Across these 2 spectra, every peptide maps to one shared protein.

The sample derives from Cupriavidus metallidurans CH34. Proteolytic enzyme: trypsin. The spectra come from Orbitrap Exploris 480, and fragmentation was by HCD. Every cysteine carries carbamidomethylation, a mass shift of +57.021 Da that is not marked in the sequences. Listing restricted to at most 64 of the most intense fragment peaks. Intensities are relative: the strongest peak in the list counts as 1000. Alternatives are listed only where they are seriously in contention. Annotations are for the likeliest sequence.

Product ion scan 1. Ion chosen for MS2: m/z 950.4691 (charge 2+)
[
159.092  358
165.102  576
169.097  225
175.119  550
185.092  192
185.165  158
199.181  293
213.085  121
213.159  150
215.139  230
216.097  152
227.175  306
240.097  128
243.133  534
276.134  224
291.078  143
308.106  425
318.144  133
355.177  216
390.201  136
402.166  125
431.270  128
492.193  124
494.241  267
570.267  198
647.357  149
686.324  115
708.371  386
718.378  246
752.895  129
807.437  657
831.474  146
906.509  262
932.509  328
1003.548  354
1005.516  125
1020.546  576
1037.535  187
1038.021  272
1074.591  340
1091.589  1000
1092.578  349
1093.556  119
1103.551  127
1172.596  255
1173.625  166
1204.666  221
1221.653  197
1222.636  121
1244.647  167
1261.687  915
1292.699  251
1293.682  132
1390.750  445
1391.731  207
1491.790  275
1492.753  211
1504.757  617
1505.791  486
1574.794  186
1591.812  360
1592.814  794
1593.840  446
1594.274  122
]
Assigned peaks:
175.119	y1+
494.241	y4+
708.371	y6+
807.437	y7+
906.509	y8+
1020.546	y9+
1091.589	y10+
1204.666	y11+
1261.687	y12+
1390.750	y13+
1491.790	y14+
1592.814	y15+
308.106	b2+
1244.647	y12-NH3+
1574.794	y15-H2O+
492.193	b4-H2O+
What it could be: {"FCTTEGLANVVTLSTMR": "99%"}

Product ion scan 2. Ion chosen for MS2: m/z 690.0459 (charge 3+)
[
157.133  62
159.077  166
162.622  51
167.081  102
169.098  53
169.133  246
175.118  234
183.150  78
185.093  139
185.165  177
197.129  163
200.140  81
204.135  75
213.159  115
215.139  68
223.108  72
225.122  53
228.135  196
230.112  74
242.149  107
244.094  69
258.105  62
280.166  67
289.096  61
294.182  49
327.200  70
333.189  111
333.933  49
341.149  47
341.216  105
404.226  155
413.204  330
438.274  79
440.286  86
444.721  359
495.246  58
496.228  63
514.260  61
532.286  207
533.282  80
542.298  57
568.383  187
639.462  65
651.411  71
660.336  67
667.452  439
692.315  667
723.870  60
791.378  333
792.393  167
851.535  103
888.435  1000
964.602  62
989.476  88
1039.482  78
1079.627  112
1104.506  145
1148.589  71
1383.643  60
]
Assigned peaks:
175.118	y1+
333.189	y3+
404.226	y4+
532.286	y5+
692.315	y6+
791.378	y7+
888.435	y8+
444.721	y8++
989.476	y9+
495.246	y9++
1104.506	y10+
568.383	b5+
667.452	b6+
851.535	b8+
964.602	b9+
1079.627	b10+
438.274	b4-NH3+
159.077	internal AS
167.081	internal PS-H2O
169.133	internal VP-CO
185.093	internal PS
185.165	internal VL-CO
197.129	internal VP
200.140	internal LN-CO
213.159	internal VL
228.135	internal LN
230.112	internal ASA
289.096	internal CQ
341.216	internal LNI
413.204	internal PSLD
440.286	internal VLNI
What it could be: {"KVLNIVPSLDTPVCQASAR": "99%"}

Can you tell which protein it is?
Thiol peroxidase (tpx, Q1LIT6).

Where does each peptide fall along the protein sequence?
KVLNIVPSLDTPVCQASAR (47-65), FCTTEGLANVVTLSTMR (93-109).

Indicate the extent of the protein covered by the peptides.
They cover 22% of the protein, 36 of its 166 residues.